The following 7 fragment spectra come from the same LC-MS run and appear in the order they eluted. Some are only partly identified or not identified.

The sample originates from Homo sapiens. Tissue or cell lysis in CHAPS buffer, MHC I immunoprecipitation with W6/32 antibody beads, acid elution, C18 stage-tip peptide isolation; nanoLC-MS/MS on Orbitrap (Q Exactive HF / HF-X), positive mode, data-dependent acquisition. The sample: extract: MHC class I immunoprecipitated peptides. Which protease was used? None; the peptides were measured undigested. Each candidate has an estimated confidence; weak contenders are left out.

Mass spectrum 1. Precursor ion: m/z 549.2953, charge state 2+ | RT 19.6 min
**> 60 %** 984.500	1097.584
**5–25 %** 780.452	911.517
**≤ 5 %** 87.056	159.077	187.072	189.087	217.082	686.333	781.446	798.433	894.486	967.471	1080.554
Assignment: GENPQRQRI, 0.60
Annotation:
- y7, 911.517
- b2, 187.072
- y6-NH3, 780.452
- y7-NH3, 894.486
- a2, 159.077
- precursor, 1097.584
- imm(N), 87.056

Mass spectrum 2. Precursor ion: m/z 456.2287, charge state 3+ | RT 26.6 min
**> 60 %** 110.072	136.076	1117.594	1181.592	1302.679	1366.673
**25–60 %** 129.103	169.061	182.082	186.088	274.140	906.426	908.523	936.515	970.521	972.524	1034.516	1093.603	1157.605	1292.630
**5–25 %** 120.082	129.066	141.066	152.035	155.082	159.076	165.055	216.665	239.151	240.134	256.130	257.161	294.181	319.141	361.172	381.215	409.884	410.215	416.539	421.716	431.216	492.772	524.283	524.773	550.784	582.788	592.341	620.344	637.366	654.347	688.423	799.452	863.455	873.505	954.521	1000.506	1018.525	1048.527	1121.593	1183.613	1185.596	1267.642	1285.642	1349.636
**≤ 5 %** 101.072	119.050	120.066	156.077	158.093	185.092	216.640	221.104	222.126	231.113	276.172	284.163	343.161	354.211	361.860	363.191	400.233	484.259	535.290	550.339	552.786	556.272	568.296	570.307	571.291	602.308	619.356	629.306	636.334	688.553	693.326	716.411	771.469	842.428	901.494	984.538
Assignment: GQFKGRNIM(ox)HY, 0.99
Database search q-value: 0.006 | From protein: Nuclear receptor subfamily 1 group D member 2 (NR1D2, Q14995)
Annotation:
- y1, 182.082
- y2, 319.141
- y7, 906.426
- y8, 1034.516
- y9, 1181.592
- b2, 186.088
- b8, 901.494
- b9++, 524.773
- b10, 1185.596
- y5-CH4SO, 629.306
- y7-CH4SO, 842.428
- y8-CH4SO, 970.521
- y9-CH4SO, 1117.594
- y9-NH3++, 582.788
- y10-NH3, 1292.630
- b2-NH3, 169.061
- b4-H2O++, 222.126
- b9-CH4SO, 984.538
- b10-CH4SO, 1121.593
- a2, 158.093
- a8, 873.505
- a10, 1157.605
- precursor, 1366.673
- imm(Q), 101.072
- imm(H), 110.072
- imm(F), 120.082
- imm(Y), 136.076
Likely also present: KQPPVSPGT [z=2] - y1 120.066, b2 257.161, y3 274.140, b3 354.211, y4 361.172, b5 550.339, b6 637.366, y7 654.347

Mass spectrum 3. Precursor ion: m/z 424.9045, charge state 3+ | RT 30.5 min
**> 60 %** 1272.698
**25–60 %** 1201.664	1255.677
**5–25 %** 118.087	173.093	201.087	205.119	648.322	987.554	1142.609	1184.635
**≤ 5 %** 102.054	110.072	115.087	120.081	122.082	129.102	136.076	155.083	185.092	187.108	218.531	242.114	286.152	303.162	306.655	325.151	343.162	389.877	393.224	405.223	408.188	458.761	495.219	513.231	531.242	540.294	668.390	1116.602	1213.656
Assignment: REYRKFFRA, 0.90
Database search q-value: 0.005 | From protein: Unconventional myosin-Ib (MYO1B, O43795)
Annotation:
- y3, 393.224
- y4, 540.294
- y5, 668.390
- y7, 987.554
- y8, 1116.602
- b2, 286.152
- b4++, 303.162
- precursor, 1272.698
- imm(E), 102.054
- imm(F), 120.081
- imm(Y), 136.076

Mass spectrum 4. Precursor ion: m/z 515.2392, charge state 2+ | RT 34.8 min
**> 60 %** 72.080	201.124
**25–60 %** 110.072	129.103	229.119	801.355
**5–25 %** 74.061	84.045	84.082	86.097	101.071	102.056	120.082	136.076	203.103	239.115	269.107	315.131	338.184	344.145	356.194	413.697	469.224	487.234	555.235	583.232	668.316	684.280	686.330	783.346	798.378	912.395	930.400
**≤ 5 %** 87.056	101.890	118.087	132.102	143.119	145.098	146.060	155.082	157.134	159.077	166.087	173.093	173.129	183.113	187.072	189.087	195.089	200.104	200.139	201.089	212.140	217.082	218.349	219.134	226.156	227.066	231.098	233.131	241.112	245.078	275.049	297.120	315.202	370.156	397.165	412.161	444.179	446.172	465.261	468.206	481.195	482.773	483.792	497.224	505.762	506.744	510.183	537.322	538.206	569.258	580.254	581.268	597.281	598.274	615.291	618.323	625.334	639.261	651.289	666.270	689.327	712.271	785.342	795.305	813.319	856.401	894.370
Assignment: VEDAQMHTV, 0.99
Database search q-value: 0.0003 | From protein: RanBP-type and C3HC4-type zinc finger-containing protein 1 (RBCK1, Q9BYM8)
Annotation:
- y1, 118.087
- y2, 219.134
- y3, 356.194
- y4, 487.234
- y5, 615.291
- y6, 686.330
- y7, 801.355
- y8, 930.400
- b2, 229.119
- b3, 344.145
- b8, 912.395
- y3-H2O, 338.184
- y4-H2O, 469.224
- y5-H2O, 597.281
- y5-NH3, 598.274
- y6-H2O, 668.316
- y7-H2O, 783.346
- b4-H2O, 397.165
- b8-H2O, 894.370
- a2, 201.124
- internal DA-CO, 159.077
- internal DA, 187.072
- internal AQ, 200.104
- internal ED-CO, 217.082
- internal ED-H2O, 227.066
- internal HT, 239.115
- internal MH-CO, 241.112
- internal ED, 245.078
- internal MH, 269.107
- internal DAQ, 315.131
- internal MHT, 370.156
- internal DAQM, 446.172
- internal AQMH, 468.206
- imm(V), 72.080
- imm(T), 74.061
- imm(E-H2O), 84.045
- imm(Q), 101.071
- imm(E), 102.056
- imm(H), 110.072

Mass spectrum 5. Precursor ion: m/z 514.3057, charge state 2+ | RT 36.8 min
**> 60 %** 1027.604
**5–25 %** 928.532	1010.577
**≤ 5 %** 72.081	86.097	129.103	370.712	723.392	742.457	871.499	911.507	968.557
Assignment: REAVQRLGV, 0.90
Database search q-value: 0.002 | From protein: COMM domain-containing protein 5 (COMMD5, Q9GZQ3)
Annotation:
- y7, 742.457
- y8, 871.499
- b6++, 370.712
- b6-NH3, 723.392
- precursor, 1027.604
- imm(V), 72.081
- imm(L/I), 86.097

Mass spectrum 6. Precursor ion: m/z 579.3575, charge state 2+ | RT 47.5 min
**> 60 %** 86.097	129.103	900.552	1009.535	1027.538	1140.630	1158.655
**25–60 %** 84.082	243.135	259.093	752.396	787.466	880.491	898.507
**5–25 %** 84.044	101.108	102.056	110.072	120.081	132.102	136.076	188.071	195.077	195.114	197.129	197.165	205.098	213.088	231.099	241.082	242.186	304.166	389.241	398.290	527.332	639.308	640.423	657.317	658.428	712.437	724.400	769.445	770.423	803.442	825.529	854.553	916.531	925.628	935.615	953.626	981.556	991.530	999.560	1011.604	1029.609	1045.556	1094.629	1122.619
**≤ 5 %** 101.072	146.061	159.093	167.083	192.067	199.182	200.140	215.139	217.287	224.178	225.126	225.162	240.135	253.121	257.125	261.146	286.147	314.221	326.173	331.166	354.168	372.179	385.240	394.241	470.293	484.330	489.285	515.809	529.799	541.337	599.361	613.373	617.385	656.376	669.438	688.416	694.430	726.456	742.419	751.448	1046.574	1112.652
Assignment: KLLDAKGKVW, 0.99
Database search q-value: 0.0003 | From protein: Epidermal growth factor receptor kinase substrate 8 (EPS8, Q12929)
Annotation:
- y1, 205.098
- y2, 304.166
- y4, 489.285
- y5, 617.385
- y6, 688.416
- y7, 803.442
- y8, 916.531
- y9, 1029.609
- b2, 242.186
- b4, 470.293
- b5, 541.337
- b6, 669.438
- b7, 726.456
- b8, 854.553
- b9, 953.626
- y8-H2O, 898.507
- y9-H2O, 1011.604
- b2-H2O, 224.178
- b2-NH3, 225.162
- b9-H2O, 935.615
- a1, 101.108
- a9, 925.628
- imm(K-NH3), 84.082
- imm(L/I), 86.097
- imm(W), 159.093

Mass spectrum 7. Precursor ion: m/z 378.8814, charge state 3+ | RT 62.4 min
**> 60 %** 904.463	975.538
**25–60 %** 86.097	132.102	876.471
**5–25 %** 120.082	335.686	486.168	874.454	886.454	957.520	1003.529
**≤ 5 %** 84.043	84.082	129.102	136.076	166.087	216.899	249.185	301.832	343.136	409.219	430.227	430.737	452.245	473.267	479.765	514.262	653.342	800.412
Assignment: RELDRFSVL, 0.99
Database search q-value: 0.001 | From protein: FAST kinase domain-containing protein 2, mitochondrial (FASTKD2, Q9NYY8)
Annotation:
- y1, 132.102
- b4, 514.262
- b5++, 335.686
- b6++, 409.219
- b7, 904.463
- b8, 1003.529
- b5-NH3, 653.342
- b6-NH3, 800.412
- b7-H2O, 886.454
- a7, 876.471
- a8, 975.538
- imm(L/I), 86.097
- imm(F), 120.082